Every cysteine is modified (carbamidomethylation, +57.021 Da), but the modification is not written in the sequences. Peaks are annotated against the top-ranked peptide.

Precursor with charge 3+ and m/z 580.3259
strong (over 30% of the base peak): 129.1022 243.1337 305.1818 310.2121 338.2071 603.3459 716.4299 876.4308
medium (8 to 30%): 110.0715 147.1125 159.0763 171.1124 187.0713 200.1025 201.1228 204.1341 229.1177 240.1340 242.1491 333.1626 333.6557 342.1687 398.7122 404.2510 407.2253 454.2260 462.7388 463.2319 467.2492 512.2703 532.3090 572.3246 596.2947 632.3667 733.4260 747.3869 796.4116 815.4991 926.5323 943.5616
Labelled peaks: 110.0715: imm. H, 129.1022: y1-H2O, 147.1125: y1, 159.0763: TG internal, 200.1025: QA internal, 201.1228: SL internal, 204.1341: y2, 240.1340: b2-NH3, 242.1491: LQ internal, 305.1818: y3, 333.1626: b6-H2O++, 333.6557: b6-NH3++, 342.1687: b6++, 398.7122: b7++, 404.2510: y4, 454.2260: b8-NH3++, 462.7388: b8++, 512.2703: b9++, 532.3090: y5, 596.2947: b5, 603.3459: y6, 716.4299: y7, 796.4116: b7, 815.4991: y8, 926.5323: y9-NH3, 943.5616: y9
Top candidate: KQAMHSLQVLAQVTGK
Assignment confidence: firm, 99%
PTMs: none
Elemental formula: C75H131N23O22S
Monoisotopic mass: 1737.9560 Da
Error: -0.1 ppm
Share of listed intensity explained: 53%
From protein: Transformation/transcription domain-associated protein (TRRAP, Q9Y4A5)
Protein positions: 1258-1273
Measured neutral mass: 1737.956 Da

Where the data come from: Sample: Homo sapiens. Cleaved with trypsin. The method of fragmentation was HCD.